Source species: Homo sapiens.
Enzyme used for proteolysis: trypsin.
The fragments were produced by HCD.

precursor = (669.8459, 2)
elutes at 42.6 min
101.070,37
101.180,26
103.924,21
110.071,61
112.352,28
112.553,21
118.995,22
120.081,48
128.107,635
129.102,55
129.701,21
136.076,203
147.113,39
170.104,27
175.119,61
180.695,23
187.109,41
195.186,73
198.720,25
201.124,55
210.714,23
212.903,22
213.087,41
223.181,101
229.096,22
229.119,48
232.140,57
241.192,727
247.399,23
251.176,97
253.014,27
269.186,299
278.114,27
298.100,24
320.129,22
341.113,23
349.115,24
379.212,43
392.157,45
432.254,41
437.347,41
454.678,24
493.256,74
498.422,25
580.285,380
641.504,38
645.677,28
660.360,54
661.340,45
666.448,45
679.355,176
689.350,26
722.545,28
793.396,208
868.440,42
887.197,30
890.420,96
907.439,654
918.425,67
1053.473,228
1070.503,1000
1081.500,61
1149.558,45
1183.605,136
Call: (ac)-LLYNNVSNFGR (prob. 99%)
Calculated monoisotopic mass: 1337.6728 Da | Matched intensity: 76% | Bond coverage: 9 of 10 | Protein: Clathrin heavy chain 1 (CLTC, Q00610) | Neutral mass: 1337.677 Da | Residues whose order the peaks leave open: L1-L2
Assigned peaks:
imm(F)	120.081
a1	128.107
imm(Y)	136.076
y1	175.119
internal VS	187.109
internal NN	229.096
y2	232.140
a2	241.192
b2-H2O	251.176
b2	269.186
internal YN	278.114
y3	379.212
internal YNN	392.157
b3	432.254
y4	493.256
y5	580.285
p-NH3^2	661.340
y6	679.355
y7	793.396
y8-NH3	890.420
y8	907.439
y9-NH3	1053.473
y9	1070.503